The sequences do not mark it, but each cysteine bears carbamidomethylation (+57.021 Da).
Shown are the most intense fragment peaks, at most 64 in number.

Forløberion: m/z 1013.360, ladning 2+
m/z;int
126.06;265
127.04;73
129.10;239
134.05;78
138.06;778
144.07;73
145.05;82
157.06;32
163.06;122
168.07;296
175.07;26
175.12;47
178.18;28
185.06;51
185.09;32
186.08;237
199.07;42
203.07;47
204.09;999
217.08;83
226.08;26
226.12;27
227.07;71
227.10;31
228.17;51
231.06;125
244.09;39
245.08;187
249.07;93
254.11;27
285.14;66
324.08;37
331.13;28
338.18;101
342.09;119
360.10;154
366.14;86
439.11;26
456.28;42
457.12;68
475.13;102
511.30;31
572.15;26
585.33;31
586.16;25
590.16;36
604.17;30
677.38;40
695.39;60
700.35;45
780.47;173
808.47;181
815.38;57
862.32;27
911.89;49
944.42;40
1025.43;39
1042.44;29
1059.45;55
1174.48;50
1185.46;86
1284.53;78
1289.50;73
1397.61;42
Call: VKLDEDDEDDDEDDEDD, probability 99%
Modifications: none
Formula: C77H112N18O46
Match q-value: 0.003
Protein match: Nucleophosmin (Npm1, Q61937)
Species: Mus musculus
Measured neutral mass: 2024.705 Da
Termini: one end was not made by the enzyme
Stretches of unproven order: V1-K2, L3-D4, E12-E15
Assigned peaks: 134.05 y1, 249.07 y2, 228.17 b2, 456.28 b4, 585.33 b5, 700.35 b6, 815.38 b7, 944.42 b8, 1059.45 b9, 1174.48 b10, 1289.50 b11, 231.06 y2-H2O, 360.10 y3-H2O, 475.13 y4-H2O, 590.16 y5-H2O

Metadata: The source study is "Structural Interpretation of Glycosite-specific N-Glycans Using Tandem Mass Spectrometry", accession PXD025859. Sample conditions: organism: Mus musculus; material: brain; treatment: sialidase. The digest was prepared with trypsin. The spectra come from Orbitrap Fusion Lumos, and fragmentation was by HCD.